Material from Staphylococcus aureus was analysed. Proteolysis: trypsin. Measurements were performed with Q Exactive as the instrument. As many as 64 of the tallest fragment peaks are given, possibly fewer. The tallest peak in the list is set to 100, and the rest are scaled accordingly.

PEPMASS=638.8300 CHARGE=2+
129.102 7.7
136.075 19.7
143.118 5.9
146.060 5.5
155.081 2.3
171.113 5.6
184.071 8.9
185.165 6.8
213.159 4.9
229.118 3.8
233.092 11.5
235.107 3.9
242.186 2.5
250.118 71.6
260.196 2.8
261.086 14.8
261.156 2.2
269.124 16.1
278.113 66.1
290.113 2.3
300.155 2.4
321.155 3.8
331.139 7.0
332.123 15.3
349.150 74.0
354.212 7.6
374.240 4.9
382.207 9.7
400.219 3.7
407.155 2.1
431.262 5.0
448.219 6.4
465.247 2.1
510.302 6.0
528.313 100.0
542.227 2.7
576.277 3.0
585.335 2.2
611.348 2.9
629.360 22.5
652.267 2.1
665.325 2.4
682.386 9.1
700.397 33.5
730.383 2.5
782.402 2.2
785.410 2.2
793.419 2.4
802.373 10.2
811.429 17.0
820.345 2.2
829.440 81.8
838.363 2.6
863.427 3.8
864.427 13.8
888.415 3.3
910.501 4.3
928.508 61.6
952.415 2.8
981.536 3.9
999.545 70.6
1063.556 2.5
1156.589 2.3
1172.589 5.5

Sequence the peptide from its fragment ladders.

A precursor at m/z 638.8300 with charge 2+ means a neutral mass of 1275.645 Da.

Stepping through the y ions from the C-terminus, beginning from water plus a proton (19.018):
y2 260.196: +241.178 = a gap that could be K + L/I
y3 374.240: +114.044 = N
y4 431.262: +57.022 = G
y5 528.313: +97.051 = P
y6 629.360: +101.047 = T
y7 700.397: +71.037 = A
y8 829.440: +129.043 = E
y9 928.508: +99.068 = V
y10 999.545: +71.037 = A
What is left from the last y ion to MH+: 277.11 = a gap that could be N + Y

b series, N-terminal end first, starting from the mass of a proton (1.007):
b2 278.113: +277.106 = a gap that could be N + Y
b3 349.150: +71.037 = A
b4 448.219: +99.069 = V

Combined: <gap 277.106>AVEATPGN<gap 241.178>. These steps give only the mass of each gap.

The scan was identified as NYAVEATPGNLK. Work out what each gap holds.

Gap 277.106 -> NY (277.106)
Gap 241.178 -> LK (241.179)
Its calculated mass is 1275.646 Da, and the precursor gives 1275.645.

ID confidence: very strong
Fragment ions: 129.102 y1-18, 136.075 Y immonium, 143.118 int(AV-28), 155.081 int(PG), 171.113 int(AV), 229.118 int(VE), 235.107 int(YA), 242.186 y2-18, 250.118 a2, 260.196 y2, 261.086 b2-17, 269.124 int(PGN), 278.113 b2, 300.155 int(AVE), 321.155 a3, 331.139 b3-18, 332.123 b3-17, 349.150 b3, 374.240 y3, 382.207 int(PGNL), 431.262 y4, 448.219 b4, 528.313 y5, 611.348 y6-18, 629.360 y6, 682.386 y7-18, 700.397 y7, 811.429 y8-18, 829.440 y8, 910.501 y9-18, 928.508 y9, 981.536 y10-18, 999.545 y10